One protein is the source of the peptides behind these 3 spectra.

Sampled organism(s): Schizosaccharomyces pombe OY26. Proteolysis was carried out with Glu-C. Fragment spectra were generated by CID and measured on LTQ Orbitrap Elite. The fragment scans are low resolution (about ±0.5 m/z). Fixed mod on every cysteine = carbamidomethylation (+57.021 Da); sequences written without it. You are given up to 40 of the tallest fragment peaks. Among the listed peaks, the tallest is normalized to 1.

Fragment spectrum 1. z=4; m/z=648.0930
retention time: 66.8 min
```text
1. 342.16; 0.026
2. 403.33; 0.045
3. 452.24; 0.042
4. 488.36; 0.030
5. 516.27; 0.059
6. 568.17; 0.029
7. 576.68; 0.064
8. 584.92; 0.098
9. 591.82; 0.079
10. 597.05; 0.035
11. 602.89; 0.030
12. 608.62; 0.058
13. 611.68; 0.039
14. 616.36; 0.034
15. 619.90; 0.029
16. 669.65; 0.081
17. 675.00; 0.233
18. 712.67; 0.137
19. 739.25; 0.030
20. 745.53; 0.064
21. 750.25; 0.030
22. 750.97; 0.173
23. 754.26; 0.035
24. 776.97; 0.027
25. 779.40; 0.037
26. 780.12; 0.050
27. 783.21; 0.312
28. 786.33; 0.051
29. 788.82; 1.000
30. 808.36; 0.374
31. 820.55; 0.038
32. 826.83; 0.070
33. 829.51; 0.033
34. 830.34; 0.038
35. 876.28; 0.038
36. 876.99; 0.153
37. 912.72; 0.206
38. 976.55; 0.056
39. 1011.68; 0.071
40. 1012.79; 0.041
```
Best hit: LINNIAKAHGGYSVFTGVGERTRE - firm
Peak assignments: 788.82 y22+++, 808.36 y15++, 675.00 y19+++, 750.97 y13++, 712.67 y20+++, 584.92 y16+++, 669.65 y12++, 1011.68 y19++, 779.40 y14++, 829.51 y7-NH3

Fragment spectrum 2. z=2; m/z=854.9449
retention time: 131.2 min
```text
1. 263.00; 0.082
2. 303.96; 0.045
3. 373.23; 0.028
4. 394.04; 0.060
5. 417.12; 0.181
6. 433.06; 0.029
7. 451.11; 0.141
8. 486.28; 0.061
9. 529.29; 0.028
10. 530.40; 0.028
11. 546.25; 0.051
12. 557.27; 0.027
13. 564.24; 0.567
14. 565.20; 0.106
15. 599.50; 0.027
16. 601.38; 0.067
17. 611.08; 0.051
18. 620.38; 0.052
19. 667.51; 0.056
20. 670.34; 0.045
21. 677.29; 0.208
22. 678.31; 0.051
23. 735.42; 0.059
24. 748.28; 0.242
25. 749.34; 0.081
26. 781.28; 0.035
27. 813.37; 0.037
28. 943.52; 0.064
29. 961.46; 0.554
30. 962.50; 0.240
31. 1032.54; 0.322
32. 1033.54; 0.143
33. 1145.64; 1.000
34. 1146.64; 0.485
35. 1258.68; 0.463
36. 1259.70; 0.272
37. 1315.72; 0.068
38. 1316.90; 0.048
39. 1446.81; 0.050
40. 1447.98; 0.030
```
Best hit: YKSLQDIIAILGMDE - firm
Peak assignments: 1145.64 b10, 564.24 y5, 961.46 b8, 1146.64 b10 M+1, 1258.68 b11, 1032.54 b9, 1259.70 b11 M+1, 748.28 y7, 962.50 b8 M+1, 677.29 y6, 1033.54 b9 M+1, 451.11 y4, 565.20 y5 M+1, 263.00 y2, 749.34 y7 M+1, 1315.72 b12, 943.52 b8-H2O, 394.04 y3, 735.42 b6, 620.38 b5, 546.25 y5-H2O, 678.31 y6 M+1, 1446.81 b13, 1316.90 b12 M+1, 1447.98 b13 M+1, 433.06 y4-H2O

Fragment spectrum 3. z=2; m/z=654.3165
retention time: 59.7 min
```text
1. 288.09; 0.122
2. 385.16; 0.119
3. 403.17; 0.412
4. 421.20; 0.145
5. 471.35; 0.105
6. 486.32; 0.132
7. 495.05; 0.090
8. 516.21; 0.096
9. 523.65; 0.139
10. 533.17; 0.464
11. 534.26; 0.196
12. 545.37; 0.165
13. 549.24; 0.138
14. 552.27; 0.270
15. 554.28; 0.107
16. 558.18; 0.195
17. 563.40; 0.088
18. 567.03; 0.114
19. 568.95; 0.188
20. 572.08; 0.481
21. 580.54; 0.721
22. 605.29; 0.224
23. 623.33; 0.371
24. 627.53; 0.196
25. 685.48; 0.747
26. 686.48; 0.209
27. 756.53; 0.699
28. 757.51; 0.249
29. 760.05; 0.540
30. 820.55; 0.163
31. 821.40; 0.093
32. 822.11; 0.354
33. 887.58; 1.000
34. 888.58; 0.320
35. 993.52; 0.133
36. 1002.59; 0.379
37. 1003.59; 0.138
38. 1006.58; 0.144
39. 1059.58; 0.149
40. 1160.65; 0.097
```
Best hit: NTVRTIAMDGTE - firm
Peak assignments: 887.58 b8, 685.48 b6, 756.53 b7, 1002.59 b9, 623.33 y6, 888.58 b8 M+1, 552.27 y5, 757.51 b7 M+1, 605.29 y6-H2O, 686.48 b6 M+1, 1059.58 b10, 421.20 y4, 1003.59 b9 M+1, 993.52 y9, 471.35 b4, 1160.65 b11

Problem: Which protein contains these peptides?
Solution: ATP synthase subunit beta, mitochondrial (atp2, P22068).

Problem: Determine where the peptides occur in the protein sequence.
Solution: NTVRTIAMDGTE (103-114), LINNIAKAHGGYSVFTGVGERTRE (216-239), YKSLQDIIAILGMDE (427-441).

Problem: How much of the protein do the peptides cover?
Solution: The protein has 525 residues and they cover 51 of them (10%).